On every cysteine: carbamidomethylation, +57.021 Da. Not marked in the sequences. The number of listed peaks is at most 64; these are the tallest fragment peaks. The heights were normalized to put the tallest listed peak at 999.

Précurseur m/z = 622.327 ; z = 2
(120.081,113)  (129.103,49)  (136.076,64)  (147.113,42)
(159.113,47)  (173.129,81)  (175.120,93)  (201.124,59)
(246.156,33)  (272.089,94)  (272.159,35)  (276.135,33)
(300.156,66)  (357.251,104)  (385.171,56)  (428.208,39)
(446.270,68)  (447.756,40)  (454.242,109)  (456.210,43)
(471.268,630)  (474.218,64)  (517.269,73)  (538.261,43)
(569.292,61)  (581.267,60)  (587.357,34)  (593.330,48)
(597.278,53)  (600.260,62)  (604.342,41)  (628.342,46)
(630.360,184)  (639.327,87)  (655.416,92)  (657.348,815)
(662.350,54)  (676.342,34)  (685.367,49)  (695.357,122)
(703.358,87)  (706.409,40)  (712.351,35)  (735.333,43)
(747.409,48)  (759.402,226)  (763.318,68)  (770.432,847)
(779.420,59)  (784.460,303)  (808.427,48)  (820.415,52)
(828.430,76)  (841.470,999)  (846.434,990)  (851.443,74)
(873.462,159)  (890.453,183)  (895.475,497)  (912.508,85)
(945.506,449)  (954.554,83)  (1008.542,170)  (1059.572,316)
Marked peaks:
m/z 175.12: y1 +R
m/z 246.16: y2 +A
m/z 471.27: y5 +PGA
m/z 657.35: y6 +W
m/z 770.43: y7 +L
m/z 841.47: y8 +A
m/z 954.55: y9 +L
m/z 474.22: b5
m/z 454.24: y5-NH3
m/z 272.09: b3-H2O
m/z 385.17: b4-H2O
m/z 456.21: b5-H2O
m/z 569.29: b6-H2O
m/z 272.16: SLA internal
Rank 1: DSSLALWPGAAR [99%]
Mods: none
Chemical formula: C55H86N16O17
Calculated mass: 1242.6357 Da
Backbone bonds with an ion: 7 of 11
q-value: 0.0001
Protein match: Trehalose-6-phosphate synthase domain-containing protein (BN1205_054550, B9QHQ6)
Protein positions: 242-253
Precursor neutral mass: 1242.639 Da
Stretches of unproven order: D1-S3, P8-A10

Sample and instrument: The study covers Homo sapiens and Toxoplasma gondii RH. The sample: strain: RH AP2XII-1 mAID / AP2XI-2 mAID; material: infected human foreskin fibroblast cells; genotype: AP2XII-1 and AP2XI-2 conditional double knockdown (auxin-inducible degron); treatment: indole-3-acetic acid (AP2 depletion); time: 48 h; medium: DMEM with 10% fetal bovine serum. Protein cleavage by trypsin. Run on Q Exactive HF.